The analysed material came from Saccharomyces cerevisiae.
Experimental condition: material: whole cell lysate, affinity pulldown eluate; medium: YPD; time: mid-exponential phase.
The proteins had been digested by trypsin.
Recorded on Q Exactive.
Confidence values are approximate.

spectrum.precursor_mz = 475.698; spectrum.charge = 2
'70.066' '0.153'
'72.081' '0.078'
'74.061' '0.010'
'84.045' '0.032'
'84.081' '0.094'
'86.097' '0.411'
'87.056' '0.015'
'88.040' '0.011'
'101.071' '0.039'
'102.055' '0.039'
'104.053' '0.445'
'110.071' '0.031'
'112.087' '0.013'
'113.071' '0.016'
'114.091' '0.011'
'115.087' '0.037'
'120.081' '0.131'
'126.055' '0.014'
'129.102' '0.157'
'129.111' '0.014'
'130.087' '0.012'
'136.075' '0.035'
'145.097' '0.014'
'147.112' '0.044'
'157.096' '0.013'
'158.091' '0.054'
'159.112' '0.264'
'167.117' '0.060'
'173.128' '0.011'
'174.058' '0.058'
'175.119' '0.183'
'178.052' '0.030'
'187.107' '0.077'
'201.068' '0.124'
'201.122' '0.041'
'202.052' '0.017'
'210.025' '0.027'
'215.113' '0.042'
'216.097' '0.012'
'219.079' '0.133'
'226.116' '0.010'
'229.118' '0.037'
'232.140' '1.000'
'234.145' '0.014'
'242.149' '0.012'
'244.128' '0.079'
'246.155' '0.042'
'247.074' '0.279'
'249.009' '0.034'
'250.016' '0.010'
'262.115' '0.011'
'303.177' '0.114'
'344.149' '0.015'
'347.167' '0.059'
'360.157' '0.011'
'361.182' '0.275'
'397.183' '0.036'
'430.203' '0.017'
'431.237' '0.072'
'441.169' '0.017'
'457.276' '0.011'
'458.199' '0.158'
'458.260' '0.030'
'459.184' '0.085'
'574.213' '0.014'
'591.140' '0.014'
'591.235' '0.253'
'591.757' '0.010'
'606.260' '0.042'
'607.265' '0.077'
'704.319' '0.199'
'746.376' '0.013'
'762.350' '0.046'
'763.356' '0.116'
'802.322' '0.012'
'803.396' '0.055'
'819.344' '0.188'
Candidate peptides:
- MDLDN[+0.9840]GER - high, 95%
Modified residues: deamidation on N5 | Elemental formula: C36H59N11O17S | Matched intensity: 45% | Backbone bonds with an ion: 5 of 7 | Source protein: Fatty acid synthase subunit alpha (FAS2, P19097) | Taxon: Saccharomyces cerevisiae | Measured neutral mass: 949.381 Da
Annotation:
175.119	y1
361.182	y3
591.235	y5
704.319	y6
819.344	y7
247.074	b2
360.157	b3
158.091	y1-NH3
458.199	y4-H2O
459.184	y4-NH3
574.213	y5-NH3
344.149	y6-NH3 2+
802.322	y7-NH3
219.079	a2
201.122	internal DL-CO
229.118	internal DL
84.045	E-H2O immonium
86.097	L/I immonium
88.040	D immonium
102.055	E immonium
104.053	M immonium
112.087	R-NH3 immonium